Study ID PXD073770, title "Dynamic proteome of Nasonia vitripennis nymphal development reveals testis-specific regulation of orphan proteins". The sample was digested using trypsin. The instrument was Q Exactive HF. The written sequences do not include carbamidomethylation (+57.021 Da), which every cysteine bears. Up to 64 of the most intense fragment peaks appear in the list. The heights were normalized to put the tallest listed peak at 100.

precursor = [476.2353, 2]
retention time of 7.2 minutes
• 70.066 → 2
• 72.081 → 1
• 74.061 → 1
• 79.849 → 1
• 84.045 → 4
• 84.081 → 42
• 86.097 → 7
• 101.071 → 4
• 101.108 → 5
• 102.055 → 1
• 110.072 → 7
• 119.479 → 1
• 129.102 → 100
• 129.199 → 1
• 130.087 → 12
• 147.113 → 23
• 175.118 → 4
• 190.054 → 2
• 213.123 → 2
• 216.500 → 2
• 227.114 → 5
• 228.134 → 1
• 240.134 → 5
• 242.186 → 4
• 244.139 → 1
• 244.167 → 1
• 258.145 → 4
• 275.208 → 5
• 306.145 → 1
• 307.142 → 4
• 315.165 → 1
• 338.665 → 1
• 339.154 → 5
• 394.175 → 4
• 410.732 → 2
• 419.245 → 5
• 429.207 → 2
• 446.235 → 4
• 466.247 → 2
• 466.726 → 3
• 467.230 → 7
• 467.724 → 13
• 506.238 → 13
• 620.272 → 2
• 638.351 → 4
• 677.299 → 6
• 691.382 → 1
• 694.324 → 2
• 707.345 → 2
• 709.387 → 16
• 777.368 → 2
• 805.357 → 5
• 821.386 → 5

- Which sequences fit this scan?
  1) SRFDNGQK: 98%

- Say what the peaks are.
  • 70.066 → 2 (unassigned)
• 72.081 → 1 (unassigned)
• 74.061 → 1 (unassigned)
• 79.849 → 1 (unassigned)
• 84.045 → 4 (immonium Q-NH3)
• 84.081 → 42 (immonium K-NH3)
• 86.097 → 7 (unassigned)
• 101.071 → 4 (immonium Q)
• 101.108 → 5 (immonium K)
• 102.055 → 1 (unassigned)
• 110.072 → 7 (unassigned)
• 119.479 → 1 (unassigned)
• 129.102 → 100 (y1-H2O+)
• 129.199 → 1 (unassigned)
• 130.087 → 12 (y1-NH3+)
• 147.113 → 23 (y1+)
• 175.118 → 4 (unassigned)
• 190.054 → 2 (unassigned)
• 213.123 → 2 (unassigned)
• 216.500 → 2 (unassigned)
• 227.114 → 5 (b2-NH3+)
• 228.134 → 1 (unassigned)
• 240.134 → 5 (unassigned)
• 242.186 → 4 (unassigned)
• 244.139 → 1 (b2+)
• 244.167 → 1 (unassigned)
• 258.145 → 4 (y2-NH3+)
• 275.208 → 5 (unassigned)
• 306.145 → 1 (unassigned)
• 307.142 → 4 (unassigned)
• 315.165 → 1 (y3-NH3+)
• 338.665 → 1 (unassigned)
• 339.154 → 5 (b6++)
• 394.175 → 4 (b7-H2O++)
• 410.732 → 2 (unassigned)
• 419.245 → 5 (unassigned)
• 429.207 → 2 (y4-NH3+)
• 446.235 → 4 (y4+)
• 466.247 → 2 (unassigned)
• 466.726 → 3 (unassigned)
• 467.230 → 7 (parent-H2O++)
• 467.724 → 13 (parent-NH3++)
• 506.238 → 13 (b4+)
• 620.272 → 2 (b5+)
• 638.351 → 4 (unassigned)
• 677.299 → 6 (b6+)
• 691.382 → 1 (unassigned)
• 694.324 → 2 (unassigned)
• 707.345 → 2 (unassigned)
• 709.387 → 16 (unassigned)
• 777.368 → 2 (a7+)
• 805.357 → 5 (b7+)
• 821.386 → 5 (unassigned)

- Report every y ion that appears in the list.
  y1 and y4.

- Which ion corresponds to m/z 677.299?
  Ion: b6+. m/z: 677.299. Corresponds to the first 6 residues (SRFDNG), charge 1+.